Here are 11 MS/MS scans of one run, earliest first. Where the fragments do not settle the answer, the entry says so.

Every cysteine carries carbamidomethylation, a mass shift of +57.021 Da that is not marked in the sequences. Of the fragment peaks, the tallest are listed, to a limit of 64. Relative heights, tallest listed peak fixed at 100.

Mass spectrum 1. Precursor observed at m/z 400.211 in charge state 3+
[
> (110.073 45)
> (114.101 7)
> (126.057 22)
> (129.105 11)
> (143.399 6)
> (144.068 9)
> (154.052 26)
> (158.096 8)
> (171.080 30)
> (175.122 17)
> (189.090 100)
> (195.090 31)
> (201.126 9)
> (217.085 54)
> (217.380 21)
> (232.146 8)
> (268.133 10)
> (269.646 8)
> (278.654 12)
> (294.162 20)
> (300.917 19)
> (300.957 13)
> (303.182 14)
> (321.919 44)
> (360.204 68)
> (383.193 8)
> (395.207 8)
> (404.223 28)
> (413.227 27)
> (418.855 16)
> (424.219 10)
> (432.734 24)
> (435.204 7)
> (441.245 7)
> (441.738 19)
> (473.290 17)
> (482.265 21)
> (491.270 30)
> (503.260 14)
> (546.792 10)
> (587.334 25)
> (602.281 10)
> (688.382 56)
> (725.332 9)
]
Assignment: DTRHQKEQR selected as M+1
Confidence: probable, 90%
Protein match: Heme-degrading monooxygenase IsdG (BTBSAS_40094, A0A1D2LU95)
Fragment ions:
H immonium 110.07
y1-NH3+ 158.10
y1+ 175.12
a2+ 189.09
b2+ 217.09
y2+ 303.18
y6-H2O++ 404.22
y6++ 413.23
y7-H2O++ 482.27
y7++ 491.27
b8-H2O++ 503.26
y5+ 688.38

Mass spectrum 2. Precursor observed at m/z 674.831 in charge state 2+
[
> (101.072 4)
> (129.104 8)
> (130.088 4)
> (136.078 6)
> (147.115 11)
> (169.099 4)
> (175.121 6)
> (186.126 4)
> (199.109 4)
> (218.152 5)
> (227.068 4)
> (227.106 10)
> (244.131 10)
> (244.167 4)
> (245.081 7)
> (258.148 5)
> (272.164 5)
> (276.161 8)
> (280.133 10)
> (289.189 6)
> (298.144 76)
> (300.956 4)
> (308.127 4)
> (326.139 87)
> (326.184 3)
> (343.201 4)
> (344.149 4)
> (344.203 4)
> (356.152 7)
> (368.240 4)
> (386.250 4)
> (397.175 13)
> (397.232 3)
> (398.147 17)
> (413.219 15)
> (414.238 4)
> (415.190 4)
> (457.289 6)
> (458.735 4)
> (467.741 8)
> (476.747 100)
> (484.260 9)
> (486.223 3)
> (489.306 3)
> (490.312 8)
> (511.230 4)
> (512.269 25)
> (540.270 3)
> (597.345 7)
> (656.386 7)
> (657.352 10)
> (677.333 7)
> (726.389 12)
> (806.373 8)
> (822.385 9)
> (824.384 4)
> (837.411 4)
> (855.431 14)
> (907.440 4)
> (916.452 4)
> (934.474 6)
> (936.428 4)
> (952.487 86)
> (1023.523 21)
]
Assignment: D(-18.01)EVAPEELAHEK
Confidence: possible, 50%
Also possible: DE(-18.01)VAPEELAHEK (unlikely, 25%); something unlisted (unlikely, 25%)
Fragment ions under the best match:
y1-H2O+ 129.10
y1-NH3+ 130.09
y1+ 147.12
int(AP) 169.10
int(PE-CO) 199.11
b2+ 227.07
int(PE) 227.11
y2-H2O+ 258.15
y2+ 276.16
a3+ 298.14
b3-H2O+ 308.13
b3+ 326.14
int(PEE) 356.15
b4+ 397.18
y3+ 413.22
y8-H2O++ 467.74
y8++ 476.75
y4+ 484.26
y9++ 512.27
int(PEELA) 540.27
y5+ 597.35
int(PEELAH) 677.33
y6+ 726.39
y7+ 855.43
y8-H2O+ 934.47
y8+ 952.49
y9+ 1023.52

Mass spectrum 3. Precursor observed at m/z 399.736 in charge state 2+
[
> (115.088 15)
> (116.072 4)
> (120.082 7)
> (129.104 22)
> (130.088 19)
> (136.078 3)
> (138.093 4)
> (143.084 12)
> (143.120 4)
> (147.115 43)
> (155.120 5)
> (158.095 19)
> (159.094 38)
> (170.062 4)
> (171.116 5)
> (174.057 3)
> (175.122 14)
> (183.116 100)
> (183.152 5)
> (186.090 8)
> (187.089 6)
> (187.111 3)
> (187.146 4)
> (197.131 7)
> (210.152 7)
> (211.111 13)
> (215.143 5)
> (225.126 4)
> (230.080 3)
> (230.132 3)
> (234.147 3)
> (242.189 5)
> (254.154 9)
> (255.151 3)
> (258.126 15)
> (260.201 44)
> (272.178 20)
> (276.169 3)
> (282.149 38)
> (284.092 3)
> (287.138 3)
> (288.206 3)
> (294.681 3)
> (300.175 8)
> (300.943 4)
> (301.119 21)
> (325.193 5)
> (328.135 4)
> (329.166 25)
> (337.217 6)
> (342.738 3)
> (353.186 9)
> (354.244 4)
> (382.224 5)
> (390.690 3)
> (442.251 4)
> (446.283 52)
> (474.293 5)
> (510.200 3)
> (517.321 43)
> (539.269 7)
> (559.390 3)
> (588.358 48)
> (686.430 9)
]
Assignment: (-18.01)-EVAAWIK
Confidence: likely, 75%
Also possible: something unlisted (unlikely, 25%)
Fragment ions:
int(AA-CO) 115.09
y1-H2O+ 129.10
y1-NH3+ 130.09
int(AA) 143.08
int(VA-CO) 143.12
y1+ 147.12
W immonium 159.09
int(VA) 171.12
a2+ 183.12
b2+ 211.11
int(AW-CO) 230.13
y2-H2O+ 242.19
a3+ 254.15
int(AW) 258.13
y2+ 260.20
int(WI-CO) 272.18
b3+ 282.15
y5++ 294.68
int(WI) 300.18
a4+ 325.19
int(AAW) 329.17
b4+ 353.19
int(AAWI) 442.25
y3+ 446.28
y4+ 517.32
b5+ 539.27
y5+ 588.36

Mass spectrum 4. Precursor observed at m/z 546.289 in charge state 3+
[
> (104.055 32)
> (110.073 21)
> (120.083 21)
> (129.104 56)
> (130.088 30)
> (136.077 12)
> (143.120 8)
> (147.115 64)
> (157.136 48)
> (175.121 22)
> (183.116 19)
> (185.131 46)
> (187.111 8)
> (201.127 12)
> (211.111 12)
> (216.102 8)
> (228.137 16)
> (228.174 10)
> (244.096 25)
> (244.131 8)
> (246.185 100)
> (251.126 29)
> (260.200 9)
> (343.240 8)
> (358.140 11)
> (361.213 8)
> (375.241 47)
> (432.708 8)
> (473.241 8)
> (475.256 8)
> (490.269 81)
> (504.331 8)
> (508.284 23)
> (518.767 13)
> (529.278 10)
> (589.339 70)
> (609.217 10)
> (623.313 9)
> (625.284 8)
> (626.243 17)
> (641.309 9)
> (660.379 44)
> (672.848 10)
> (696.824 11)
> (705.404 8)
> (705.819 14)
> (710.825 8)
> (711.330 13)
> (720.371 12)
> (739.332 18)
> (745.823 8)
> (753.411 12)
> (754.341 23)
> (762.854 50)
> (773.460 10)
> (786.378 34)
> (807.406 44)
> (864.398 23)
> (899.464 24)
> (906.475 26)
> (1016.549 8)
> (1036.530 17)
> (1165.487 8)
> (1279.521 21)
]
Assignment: MFDKVDQLAVN(+0.98)SIR
Confidence: confident, 99%
Protein match: Transketolase (tkt, A0A1D2K664)
Fragment ions:
M immonium 104.06
F immonium 120.08
y1+ 175.12
a2+ 251.13
y3+ 375.24
b7++ 432.71
y4-NH3+ 473.24
y4+ 490.27
y5+ 589.34
b11-NH3++ 623.31
y6+ 660.38
y13++ 753.41
y7+ 773.46
b7+ 864.40
y9+ 1016.55

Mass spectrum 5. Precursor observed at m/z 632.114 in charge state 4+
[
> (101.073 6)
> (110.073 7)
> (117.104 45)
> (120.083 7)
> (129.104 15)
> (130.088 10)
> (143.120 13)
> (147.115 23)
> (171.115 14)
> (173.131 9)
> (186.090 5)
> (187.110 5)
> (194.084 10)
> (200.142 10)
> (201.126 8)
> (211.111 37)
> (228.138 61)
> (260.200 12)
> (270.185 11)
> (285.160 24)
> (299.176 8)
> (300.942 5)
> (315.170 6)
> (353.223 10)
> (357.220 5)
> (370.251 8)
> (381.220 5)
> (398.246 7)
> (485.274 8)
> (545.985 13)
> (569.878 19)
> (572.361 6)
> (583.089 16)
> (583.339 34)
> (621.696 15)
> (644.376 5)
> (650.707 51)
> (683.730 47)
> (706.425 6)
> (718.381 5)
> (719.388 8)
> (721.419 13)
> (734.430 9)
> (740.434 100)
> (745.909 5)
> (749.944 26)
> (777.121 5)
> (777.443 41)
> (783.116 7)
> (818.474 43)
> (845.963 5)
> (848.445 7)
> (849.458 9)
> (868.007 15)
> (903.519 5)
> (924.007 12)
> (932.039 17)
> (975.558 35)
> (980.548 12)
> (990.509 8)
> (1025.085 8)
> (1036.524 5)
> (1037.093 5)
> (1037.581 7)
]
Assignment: none found

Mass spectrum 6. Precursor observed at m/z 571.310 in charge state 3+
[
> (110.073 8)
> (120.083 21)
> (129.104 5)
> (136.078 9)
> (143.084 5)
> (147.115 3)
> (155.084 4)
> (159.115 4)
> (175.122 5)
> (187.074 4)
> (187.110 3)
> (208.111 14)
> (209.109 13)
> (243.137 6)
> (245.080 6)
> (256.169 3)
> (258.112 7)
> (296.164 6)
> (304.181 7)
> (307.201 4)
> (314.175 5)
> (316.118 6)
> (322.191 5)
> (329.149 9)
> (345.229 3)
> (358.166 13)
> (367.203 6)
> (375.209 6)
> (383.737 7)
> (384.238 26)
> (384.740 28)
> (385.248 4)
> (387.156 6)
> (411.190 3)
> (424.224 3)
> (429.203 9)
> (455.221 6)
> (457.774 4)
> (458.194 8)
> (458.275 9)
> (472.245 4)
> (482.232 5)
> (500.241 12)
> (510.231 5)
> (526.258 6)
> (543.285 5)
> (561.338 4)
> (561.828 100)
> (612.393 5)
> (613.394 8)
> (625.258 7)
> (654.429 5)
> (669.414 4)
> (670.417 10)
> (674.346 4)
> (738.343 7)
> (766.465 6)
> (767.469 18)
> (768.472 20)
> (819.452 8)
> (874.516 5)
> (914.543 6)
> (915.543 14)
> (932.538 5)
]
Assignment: KVVVLDYGVLDTM(+15.99)DK selected as M+1
Confidence: likely, 75%
Also possible: something unlisted (unlikely, 25%)
Fragment ions:
y1-H2O+ 129.10
Y immonium 136.08
y1+ 147.12
y4+ 510.23
y5+ 625.26
b6+ 654.43
y6-CH4SO+ 674.35
y6+ 738.34
b8+ 874.52

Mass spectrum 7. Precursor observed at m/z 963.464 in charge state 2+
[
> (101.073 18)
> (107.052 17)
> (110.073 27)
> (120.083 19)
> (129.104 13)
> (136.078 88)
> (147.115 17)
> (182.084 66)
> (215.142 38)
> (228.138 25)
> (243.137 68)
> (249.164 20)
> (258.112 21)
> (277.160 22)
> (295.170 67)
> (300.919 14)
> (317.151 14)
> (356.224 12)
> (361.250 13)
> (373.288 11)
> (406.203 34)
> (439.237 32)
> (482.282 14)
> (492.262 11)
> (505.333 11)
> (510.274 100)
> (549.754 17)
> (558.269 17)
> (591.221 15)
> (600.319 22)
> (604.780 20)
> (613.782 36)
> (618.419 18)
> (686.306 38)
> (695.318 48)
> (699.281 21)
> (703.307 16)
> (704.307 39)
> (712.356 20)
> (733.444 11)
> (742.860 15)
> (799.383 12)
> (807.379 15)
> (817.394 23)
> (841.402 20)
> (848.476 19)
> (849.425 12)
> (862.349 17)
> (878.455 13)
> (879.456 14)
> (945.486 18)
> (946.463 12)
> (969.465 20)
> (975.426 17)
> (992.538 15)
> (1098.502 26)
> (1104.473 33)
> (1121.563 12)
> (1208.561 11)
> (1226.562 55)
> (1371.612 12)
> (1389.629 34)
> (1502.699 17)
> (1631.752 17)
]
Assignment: TTVHAW(+15.99)EQEQYLELY
Confidence: likely, 75%
Also possible: something unlisted (unlikely, 25%)
Fragment ions:
Q immonium 101.07
H immonium 110.07
Y immonium 136.08
y1+ 182.08
int(LE-CO) 215.14
int(LE) 243.14
int(EQ) 258.11
y2-H2O+ 277.16
y2+ 295.17
int(LEL) 356.22
y3-H2O+ 406.20
b4+ 439.24
a5+ 482.28
b5-H2O+ 492.26
b5+ 510.27
b9++ 549.75
b10-H2O++ 604.78
b10++ 613.78
b11-H2O++ 686.31
b11++ 695.32
b6+ 712.36
b12-H2O++ 742.86
b13-H2O++ 807.38
b7+ 841.40
b8+ 969.47
b9+ 1098.50
b10-H2O+ 1208.56
b10+ 1226.56
b11-H2O+ 1371.61
b11+ 1389.63
b13+ 1631.75

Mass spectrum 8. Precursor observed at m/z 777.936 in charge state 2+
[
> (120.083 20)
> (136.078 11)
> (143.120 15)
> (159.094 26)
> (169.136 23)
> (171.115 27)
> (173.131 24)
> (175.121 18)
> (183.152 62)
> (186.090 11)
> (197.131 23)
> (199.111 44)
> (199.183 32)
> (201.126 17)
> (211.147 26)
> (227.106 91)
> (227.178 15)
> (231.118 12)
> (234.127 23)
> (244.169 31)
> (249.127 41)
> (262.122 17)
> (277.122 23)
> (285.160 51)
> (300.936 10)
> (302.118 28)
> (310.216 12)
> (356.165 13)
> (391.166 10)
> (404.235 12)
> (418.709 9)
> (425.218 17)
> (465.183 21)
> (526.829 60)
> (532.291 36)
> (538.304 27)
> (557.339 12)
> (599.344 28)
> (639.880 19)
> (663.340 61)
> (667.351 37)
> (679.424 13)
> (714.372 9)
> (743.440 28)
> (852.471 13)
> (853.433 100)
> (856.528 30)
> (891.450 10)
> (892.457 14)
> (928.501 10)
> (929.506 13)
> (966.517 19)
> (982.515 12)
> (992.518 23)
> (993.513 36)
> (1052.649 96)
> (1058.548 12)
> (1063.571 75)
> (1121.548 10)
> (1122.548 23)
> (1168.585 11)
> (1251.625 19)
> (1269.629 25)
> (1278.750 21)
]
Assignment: EFPEPVISVAIEPK
Confidence: likely, 80%
Also possible: something unlisted (unlikely, 20%)
Fragment ions:
F immonium 120.08
y2+ 244.17
a2+ 249.13
b2+ 277.12
int(PVI) 310.22
b3-H2O+ 356.17
y10++ 526.83
y5+ 557.34
y12++ 639.88
y7+ 743.44
y8+ 856.53
y10+ 1052.65
y12+ 1278.75

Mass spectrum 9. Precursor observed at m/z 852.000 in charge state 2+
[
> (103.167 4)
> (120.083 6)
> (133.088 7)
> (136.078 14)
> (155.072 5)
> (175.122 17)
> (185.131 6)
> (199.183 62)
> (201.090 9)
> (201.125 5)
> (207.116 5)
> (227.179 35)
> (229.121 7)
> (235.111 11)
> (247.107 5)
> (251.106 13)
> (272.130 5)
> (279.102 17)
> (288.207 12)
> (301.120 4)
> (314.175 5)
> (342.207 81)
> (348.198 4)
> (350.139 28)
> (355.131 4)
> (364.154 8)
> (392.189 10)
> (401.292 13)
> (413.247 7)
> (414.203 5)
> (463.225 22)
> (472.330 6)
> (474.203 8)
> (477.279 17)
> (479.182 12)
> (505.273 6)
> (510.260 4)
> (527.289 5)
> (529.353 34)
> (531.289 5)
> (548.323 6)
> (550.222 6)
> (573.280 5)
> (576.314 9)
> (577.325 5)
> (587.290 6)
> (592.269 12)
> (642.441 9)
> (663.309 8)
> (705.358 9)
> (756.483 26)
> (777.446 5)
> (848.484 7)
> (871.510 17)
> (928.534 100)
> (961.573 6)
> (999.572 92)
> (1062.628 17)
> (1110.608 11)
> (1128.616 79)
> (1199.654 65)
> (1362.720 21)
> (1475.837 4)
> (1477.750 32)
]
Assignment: LIDANITLASLTLTDK selected as M+1
Confidence: confident, 99%
Fragment ions:
a2+ 199.18
b2+ 227.18
b3+ 342.21
b4+ 413.25
b5-NH3+ 510.26
b5+ 527.29
y5+ 577.33
y7+ 777.45
y8+ 848.48
y9+ 961.57
y10+ 1062.63

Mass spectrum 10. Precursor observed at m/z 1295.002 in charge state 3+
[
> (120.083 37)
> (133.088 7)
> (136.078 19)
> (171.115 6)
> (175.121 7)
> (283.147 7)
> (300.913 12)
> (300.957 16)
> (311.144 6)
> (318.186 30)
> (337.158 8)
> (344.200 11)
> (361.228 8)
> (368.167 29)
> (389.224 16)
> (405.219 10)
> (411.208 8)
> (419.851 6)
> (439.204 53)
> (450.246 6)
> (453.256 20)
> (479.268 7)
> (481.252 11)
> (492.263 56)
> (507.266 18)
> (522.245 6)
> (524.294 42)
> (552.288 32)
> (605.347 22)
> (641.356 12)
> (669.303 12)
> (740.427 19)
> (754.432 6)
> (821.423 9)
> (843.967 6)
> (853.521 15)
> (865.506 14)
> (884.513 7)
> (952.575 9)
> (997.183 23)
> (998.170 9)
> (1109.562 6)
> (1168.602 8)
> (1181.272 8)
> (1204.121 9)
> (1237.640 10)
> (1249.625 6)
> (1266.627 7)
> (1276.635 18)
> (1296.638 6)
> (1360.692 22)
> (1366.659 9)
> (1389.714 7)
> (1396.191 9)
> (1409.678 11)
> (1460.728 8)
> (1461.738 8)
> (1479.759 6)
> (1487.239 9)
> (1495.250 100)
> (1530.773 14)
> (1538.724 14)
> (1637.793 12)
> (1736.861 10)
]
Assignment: QGRLGFYAPTAGQEASQLATHFALEQEDFILPGYR selected as M+1
Confidence: probable, 90%
Protein match: Pyruvate dehydrogenase E1 component subunit alpha (pdhA, A0A1D2LH44)
Fragment ions:
F immonium 120.08
Y immonium 136.08
y1+ 175.12
int(LGF) 318.19
int(GFY) 368.17
int(GFYA) 439.20
int(LGFY) 481.25
y4+ 492.26
y5+ 605.35
b6-H2O+ 641.36
y7+ 865.51
y9+ 1109.56
y10+ 1237.64
b24-H2O++ 1249.63
y24++ 1360.69
y11+ 1366.66
y25++ 1396.19
y12-H2O+ 1461.74
y12+ 1479.76
y27++ 1495.25
y28++ 1530.77

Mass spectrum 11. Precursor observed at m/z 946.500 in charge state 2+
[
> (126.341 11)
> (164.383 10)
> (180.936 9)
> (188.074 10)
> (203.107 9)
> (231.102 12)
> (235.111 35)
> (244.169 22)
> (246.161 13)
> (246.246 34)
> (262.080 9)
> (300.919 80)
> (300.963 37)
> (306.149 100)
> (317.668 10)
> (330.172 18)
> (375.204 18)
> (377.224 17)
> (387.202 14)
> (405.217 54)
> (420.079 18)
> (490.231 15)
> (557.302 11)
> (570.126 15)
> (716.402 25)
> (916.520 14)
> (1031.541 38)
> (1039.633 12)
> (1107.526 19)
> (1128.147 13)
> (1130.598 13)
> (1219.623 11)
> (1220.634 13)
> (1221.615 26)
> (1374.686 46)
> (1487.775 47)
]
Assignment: SFAVIDEVDSILIDEAR
Confidence: confident, 99%
Protein match: Protein translocase subunit SecA (secA, A0A2X0R1Y7)
Termini: one end was not made by the enzyme
Fragment ions:
b2+ 235.11
y2+ 246.16
b3+ 306.15
y3+ 375.20
a4+ 377.22
b4-H2O+ 387.20
b4+ 405.22
y4+ 490.23
y10-NH3++ 557.30
y6+ 716.40
y8+ 916.52
y9+ 1031.54
y10+ 1130.60
y12+ 1374.69
y13+ 1487.78

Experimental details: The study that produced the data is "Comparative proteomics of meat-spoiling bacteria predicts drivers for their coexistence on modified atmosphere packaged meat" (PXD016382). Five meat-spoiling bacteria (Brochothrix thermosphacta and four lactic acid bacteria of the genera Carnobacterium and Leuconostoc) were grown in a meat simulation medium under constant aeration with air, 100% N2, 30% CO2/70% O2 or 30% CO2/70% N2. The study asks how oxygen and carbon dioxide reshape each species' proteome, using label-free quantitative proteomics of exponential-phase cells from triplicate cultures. Sample conditions: material: bacterial cells; medium: meat simulation medium; time: exponential growth phase. Peptides were generated by digestion with trypsin. Spectra were recorded on Q Exactive HF-X using HCD fragmentation.